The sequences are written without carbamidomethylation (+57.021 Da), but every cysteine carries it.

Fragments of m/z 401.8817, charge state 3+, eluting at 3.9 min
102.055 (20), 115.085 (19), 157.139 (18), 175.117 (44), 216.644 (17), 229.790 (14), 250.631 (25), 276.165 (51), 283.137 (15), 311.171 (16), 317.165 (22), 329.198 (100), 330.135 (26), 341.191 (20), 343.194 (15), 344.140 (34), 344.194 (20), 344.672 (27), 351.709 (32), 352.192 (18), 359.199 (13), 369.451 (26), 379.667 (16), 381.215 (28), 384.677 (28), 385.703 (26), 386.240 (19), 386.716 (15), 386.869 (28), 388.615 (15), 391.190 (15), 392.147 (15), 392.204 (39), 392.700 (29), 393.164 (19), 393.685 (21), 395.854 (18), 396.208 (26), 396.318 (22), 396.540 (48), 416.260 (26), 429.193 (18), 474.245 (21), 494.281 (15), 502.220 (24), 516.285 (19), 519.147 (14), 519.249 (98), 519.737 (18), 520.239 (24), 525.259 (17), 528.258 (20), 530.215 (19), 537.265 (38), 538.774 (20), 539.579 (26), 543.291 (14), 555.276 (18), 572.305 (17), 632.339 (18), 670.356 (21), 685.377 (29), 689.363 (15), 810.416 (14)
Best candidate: KKEDALNETR 0.99
Molecular formula: C49H86N16O19
Calculated mass: 1202.6255 Da
Matched intensity: 26%
Cleavages seen: 6 of 9
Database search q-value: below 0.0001
From protein: Clusterin (CLU, P10909)
Order not fixed by the main ion series: K1-E3, N7-E8
Explained peaks:
Imm-E 102.055
y1 175.117
y2 276.165
b6^2 343.194
y6^2 352.192
b3 386.240
parent-17^3 396.208
int EDAL 429.193
y4-17 502.220
y4 519.249
b5-17 555.276
b5 572.305
y5 632.339
b6 685.377

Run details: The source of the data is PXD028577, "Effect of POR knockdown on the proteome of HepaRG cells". Sample: Homo sapiens. Conditions of this sample: strain: HepaRG; material: differentiated HepaRG cells; genotype: vector control. Digestion enzyme: trypsin. Acquired on 6550 iFunnel Q-TOF LC/MS.